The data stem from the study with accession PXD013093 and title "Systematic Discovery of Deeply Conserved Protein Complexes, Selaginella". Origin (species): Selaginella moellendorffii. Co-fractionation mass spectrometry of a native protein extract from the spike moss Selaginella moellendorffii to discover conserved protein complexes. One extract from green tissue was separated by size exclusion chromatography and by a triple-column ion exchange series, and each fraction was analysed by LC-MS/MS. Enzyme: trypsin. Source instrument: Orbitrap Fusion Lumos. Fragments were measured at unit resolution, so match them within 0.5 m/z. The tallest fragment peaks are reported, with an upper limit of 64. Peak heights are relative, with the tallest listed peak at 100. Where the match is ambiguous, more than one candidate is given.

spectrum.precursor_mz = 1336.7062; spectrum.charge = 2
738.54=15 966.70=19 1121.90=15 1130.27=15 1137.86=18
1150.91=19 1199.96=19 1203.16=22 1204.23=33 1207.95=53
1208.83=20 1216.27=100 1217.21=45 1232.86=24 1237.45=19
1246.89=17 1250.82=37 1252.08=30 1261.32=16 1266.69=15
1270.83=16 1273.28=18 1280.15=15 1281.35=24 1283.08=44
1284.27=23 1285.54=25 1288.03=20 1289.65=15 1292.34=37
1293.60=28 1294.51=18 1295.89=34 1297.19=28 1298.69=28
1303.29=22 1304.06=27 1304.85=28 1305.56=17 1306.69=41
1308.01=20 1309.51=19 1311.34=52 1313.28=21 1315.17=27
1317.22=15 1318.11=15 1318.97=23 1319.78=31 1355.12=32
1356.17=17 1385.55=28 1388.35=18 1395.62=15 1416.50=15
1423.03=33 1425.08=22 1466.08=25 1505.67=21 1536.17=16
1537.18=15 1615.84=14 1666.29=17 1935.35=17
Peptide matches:
1. AGLDPQTILEVLSQGAINNPM[Oxidation]FSLK: good
Calculated mass: 2671.3891 Da
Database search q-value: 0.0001
Protein match: SHSP domain-containing protein (SELMODRAFT_440437, D8RBR7)
Location: 328-352
Protein's organism: Selaginella moellendorffii
Stretches of unproven order: A1-L3, D4-V11, S13-Q14, A16-I17, P20-K25
Peak assignments: y6 at 738.54; y8 at 966.70; y10 at 1150.91; y11 at 1207.95; y13 at 1423.03; y14 at 1536.17; y22++ at 1216.27; b11 at 1137.86; b12 at 1250.82; b14 at 1466.08; b19 at 1935.35; y12-NH3 at 1318.97; b12-H2O at 1232.86; y11 M+1 at 1208.83; y14 M+1 at 1537.18